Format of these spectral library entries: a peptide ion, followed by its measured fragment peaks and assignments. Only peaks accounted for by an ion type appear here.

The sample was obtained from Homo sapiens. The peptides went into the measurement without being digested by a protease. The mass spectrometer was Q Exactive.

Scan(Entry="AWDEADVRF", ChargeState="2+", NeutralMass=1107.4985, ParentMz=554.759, masses=np.array([851.389, 421.257, 166.086, 736.362, 230.129, 258.123, 607.322, 536.288, 833.379]), heights=np.array([100, 38, 29, 25, 24, 13, 13, 5, 5]), assignment=["y7", "y3", "y1", "y6", "a2", "b2", "y5", "y4", "y7-H2O"])
Reliability: confident

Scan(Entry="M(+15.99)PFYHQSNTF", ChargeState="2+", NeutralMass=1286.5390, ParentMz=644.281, masses=np.array([957.416, 267.134, 120.078, 166.086, 1021.425, 1003.397, 181.097, 692.281, 628.287, 1123.484, 1140.508, 756.345, 245.096, 431.188, 879.375, 889.372, 429.187, 511.214, 392.165, 878.383, 266.125, 217.101, 249.123, 1043.457, 555.230, 907.369, 545.247, 612.275, 454.193, 363.167, 820.342, 1026.428, 576.255, 1104.467, 673.306, 760.341, 578.249, 733.326, 674.283, 328.164, 136.076]), heights=np.array([100, 66, 55, 52, 48, 44, 38, 36, 35, 33, 32, 29, 29, 27, 25, 24, 24, 22, 19, 18, 17, 16, 15, 15, 14, 14, 14, 13, 13, 13, 12, 12, 12, 12, 12, 12, 12, 12, 12, 11, 11]), assignment=["b8-CH4SO", "y2", "Imm-F", "y1", "b8", "b8-H2O", "b2-CH4SO", "b5", "b5-CH4SO", "y9-NH3", "y9", "b6-CH4SO", "b2", "internal QSNT", "y7-NH3", "b7-H2O", "internal YHQ", "b8^2", "b3", "y7-H2O", "internal HQ", "a2", "y2-H2O", "y8", "b4", "b7", "internal PFYH", "prec-CH4SO^2", "b7^2", "y3-H2O", "b6", "y8-NH3", "internal FYHQ", "b9-H2O", "internal PFYHQ", "internal PFYHQS", "y5-H2O", "y6", "b5-H2O", "b3-CH4SO", "Imm-Y"])
Reliability: confident

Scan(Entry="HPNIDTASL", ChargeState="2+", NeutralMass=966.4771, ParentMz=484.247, masses=np.array([219.134, 749.359, 731.347, 818.374, 660.310, 678.319, 235.119, 132.102, 331.152, 721.364, 836.388, 577.273, 131.082, 201.123, 159.076, 559.261, 462.246, 440.216, 212.104, 325.186, 808.394, 650.329, 330.659, 272.160, 541.261, 612.295, 444.237, 339.665, 349.163, 289.141]), heights=np.array([100, 79, 75, 67, 64, 63, 57, 56, 40, 38, 35, 29, 19, 18, 18, 18, 17, 15, 10, 9, 8, 8, 8, 8, 7, 7, 6, 5, 5, 5]), assignment=["y2", "b7", "b7-H2O", "b8-H2O", "b6-H2O", "b6", "b2", "y1", "b3-H2O", "a7", "b8", "b5", "internal AS-CO", "y2-H2O", "internal AS", "b5-H2O", "b4", "internal PNID", "internal PN", "internal PNI", "a8", "a6", "b6-H2O^2", "y3-H2O", "internal PNIDT", "internal PNIDTA", "b4-H2O", "b6^2", "b3", "b5^2"])
Reliability: confident

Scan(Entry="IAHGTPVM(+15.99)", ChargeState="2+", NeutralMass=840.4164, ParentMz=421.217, masses=np.array([166.053, 480.257, 676.380, 322.187, 462.248, 648.384, 296.136, 658.365, 289.160, 559.296, 577.310, 304.177, 379.209, 280.155, 362.175, 157.134]), heights=np.array([100, 49, 27, 23, 20, 18, 14, 14, 14, 13, 9, 8, 7, 6, 6, 4]), assignment=["y1", "b5", "b7", "b3", "b5-H2O", "a7", "internal HGT", "b7-H2O", "b6^2", "b6-H2O", "b6", "b3-H2O", "b4", "b6-H2O^2", "y3", "a2"])
Reliability: confident